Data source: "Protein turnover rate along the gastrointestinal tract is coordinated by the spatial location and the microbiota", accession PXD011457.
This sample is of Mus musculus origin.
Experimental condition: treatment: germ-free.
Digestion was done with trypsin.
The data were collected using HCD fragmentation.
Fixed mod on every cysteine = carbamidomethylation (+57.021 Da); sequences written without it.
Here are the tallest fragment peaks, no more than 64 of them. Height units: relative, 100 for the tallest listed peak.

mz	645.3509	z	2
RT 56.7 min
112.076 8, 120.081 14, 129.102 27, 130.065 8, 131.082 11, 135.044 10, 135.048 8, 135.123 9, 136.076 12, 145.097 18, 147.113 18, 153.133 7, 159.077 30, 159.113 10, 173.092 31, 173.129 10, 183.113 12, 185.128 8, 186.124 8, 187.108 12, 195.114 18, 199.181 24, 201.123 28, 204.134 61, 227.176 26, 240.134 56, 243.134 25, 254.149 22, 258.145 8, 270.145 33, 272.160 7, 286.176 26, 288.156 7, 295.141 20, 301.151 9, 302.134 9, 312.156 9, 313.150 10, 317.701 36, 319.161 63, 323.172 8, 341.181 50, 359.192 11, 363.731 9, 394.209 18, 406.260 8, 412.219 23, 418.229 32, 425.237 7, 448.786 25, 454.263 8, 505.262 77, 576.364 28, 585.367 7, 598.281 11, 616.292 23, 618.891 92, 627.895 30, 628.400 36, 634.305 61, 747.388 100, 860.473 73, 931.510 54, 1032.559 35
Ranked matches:
- ASVTALIESVN[Deamidated]GK: 99%
PTMs: deamidation on N11 | Molecular formula: C55H96N14O21 | Calculated mass: 1288.6874 Da | Explained intensity: 71% | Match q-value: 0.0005 | Observed mass: 1288.687 Da | Residues whose order the peaks leave open: A1-S2
Assigned peaks:
y1	147.11
y2	204.13
y3	319.16
y4	418.23
y5	505.26
y6	634.31
y7	747.39
y8	860.47
y9	931.51
y10	1032.56
b2	159.08
b3	258.15
b4	359.19
y1-18	129.10
y2-18	186.12
y2-17	187.11
y3-18	301.15
y3-17	302.13
y6-18	616.29
b3-18	240.13
b4-18	341.18
b5-18	412.22
a2	131.08
TA-28 internal	145.10
TA internal	173.09
VT-28 internal	173.13
VT-18 internal	183.11
AL internal	185.13
LI-28 internal	199.18
VT internal	201.12
LI internal	227.18
IE internal	243.13
VTA-18 internal	254.15
SVT-18 internal	270.15
VTA internal	272.16
TAL internal	286.18
SVT internal	288.16